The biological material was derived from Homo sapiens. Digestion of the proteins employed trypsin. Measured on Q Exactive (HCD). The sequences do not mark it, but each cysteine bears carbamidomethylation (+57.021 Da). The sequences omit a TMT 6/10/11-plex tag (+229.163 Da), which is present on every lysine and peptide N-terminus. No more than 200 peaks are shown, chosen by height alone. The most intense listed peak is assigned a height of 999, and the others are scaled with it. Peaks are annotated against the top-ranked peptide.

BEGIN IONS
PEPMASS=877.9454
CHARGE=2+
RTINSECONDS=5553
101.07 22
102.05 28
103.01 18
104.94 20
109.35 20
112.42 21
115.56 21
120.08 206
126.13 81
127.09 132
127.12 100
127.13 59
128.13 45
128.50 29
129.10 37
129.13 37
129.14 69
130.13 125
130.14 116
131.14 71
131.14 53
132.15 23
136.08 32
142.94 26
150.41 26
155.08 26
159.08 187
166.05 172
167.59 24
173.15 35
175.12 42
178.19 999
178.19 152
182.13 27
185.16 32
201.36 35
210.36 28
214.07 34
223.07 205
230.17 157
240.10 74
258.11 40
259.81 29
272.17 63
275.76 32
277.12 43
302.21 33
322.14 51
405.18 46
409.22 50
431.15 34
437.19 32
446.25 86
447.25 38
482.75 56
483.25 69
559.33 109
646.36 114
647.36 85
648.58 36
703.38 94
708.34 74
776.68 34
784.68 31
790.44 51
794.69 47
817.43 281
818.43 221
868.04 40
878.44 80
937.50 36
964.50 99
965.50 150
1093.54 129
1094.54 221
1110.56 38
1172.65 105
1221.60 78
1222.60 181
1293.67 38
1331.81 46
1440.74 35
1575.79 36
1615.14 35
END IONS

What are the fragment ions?
mz,ion
166.05,y1 +M[Oxidation]
223.07,y2 +G
322.14,y3 +V
446.25,b2 +SE
559.33,b3 +L
646.36,b4 +S
703.38,b5 +G
817.43,b6 +N
964.50,b7 +F
1093.54,b8 +E
1221.60,b9 +Q
159.08,y2-CH4SO
405.18,int. FEQ
101.07,Imm-Q
102.05,Imm-E
120.08,Imm-F
230.17,whole tag
126.13,tag reporter
127.12,tag reporter
127.13,tag reporter
128.13,tag reporter
129.13,tag reporter
129.14,tag reporter
130.13,tag reporter
130.14,tag reporter
131.14,tag reporter
131.14,tag reporter
447.25,b2 M+1
647.36,b4 M+1
818.43,b6 M+1

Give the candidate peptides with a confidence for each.
SELSGNFEQVIVGM[Oxidation]
Reliability: 0.99

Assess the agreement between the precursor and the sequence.
Taking 877.9452 as the calculated m/z, the error equals +0.2 ppm.

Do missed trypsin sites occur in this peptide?
Zero missed sites.

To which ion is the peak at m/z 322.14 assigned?
The peak at m/z 322.14 belongs to y3, i.e. the last 3 residues (VGM), charge 1+.

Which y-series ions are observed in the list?
y1, y2 and y3.